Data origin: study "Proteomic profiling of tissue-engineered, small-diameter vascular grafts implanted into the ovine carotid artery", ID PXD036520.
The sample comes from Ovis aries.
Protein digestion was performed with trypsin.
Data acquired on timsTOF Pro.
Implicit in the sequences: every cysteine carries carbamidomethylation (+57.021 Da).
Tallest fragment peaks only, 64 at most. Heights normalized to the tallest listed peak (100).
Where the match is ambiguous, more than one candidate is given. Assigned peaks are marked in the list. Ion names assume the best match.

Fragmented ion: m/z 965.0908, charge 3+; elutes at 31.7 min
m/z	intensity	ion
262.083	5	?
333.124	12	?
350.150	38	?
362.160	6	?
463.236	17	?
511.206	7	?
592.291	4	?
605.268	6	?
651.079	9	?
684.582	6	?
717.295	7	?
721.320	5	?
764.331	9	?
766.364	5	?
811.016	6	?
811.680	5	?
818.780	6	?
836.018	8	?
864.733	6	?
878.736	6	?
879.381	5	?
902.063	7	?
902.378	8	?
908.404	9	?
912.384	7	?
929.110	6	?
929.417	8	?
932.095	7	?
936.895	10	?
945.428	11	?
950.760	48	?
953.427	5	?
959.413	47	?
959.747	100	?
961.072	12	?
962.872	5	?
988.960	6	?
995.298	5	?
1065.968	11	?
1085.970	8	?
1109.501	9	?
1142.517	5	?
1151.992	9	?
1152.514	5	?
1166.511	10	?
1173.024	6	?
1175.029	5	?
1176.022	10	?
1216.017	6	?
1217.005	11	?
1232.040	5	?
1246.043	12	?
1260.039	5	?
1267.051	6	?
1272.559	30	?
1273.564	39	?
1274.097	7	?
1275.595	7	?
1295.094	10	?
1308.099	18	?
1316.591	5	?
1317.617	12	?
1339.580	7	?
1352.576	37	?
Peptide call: unidentified